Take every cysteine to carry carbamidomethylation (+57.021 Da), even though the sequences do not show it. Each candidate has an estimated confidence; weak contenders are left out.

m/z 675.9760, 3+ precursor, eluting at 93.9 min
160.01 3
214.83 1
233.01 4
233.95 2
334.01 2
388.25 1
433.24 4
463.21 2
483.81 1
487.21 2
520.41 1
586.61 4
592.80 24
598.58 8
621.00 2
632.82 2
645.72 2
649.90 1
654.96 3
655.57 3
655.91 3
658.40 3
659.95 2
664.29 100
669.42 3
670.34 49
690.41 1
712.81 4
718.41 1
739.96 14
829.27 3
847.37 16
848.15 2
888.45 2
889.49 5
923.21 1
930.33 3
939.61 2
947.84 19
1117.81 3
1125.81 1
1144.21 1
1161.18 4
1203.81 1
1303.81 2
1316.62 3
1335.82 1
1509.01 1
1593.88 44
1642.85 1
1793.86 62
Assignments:
mz,ion
233.01,b2
433.24,b4
592.80,y18-H2O+++
654.96,y13++
670.34,precursor-H2O+++
718.41,b7
739.96,y15++
847.37,b8-H2O or y17++
888.45,y18-H2O++
947.84,y19++
1593.88,y16
1793.86,y18
Best hit: MTTVN(deam)GLFTSGDGVGCSGHK
Assignment confidence: very likely
Cleavages seen: 5 of 19; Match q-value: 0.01; Protein match: AprA (aprA, A6YCU1); Protein positions: 444-463; Precursor neutral mass: 2024.906 Da; Order taken from the database: T3-V4, G6-L7, F8-K20

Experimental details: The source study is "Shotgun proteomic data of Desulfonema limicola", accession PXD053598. The biological material was derived from Desulfonema limicola str. Jadebusen. The sample: strain: Jadebusen; material: cells; extract: whole-cell urea/thiourea lysate, tryptic in-solution digest (shotgun). The sample was digested using trypsin. Source instrument: Bruker Daltonics amaZon series. Fragment m/z values are accurate only to about 0.5.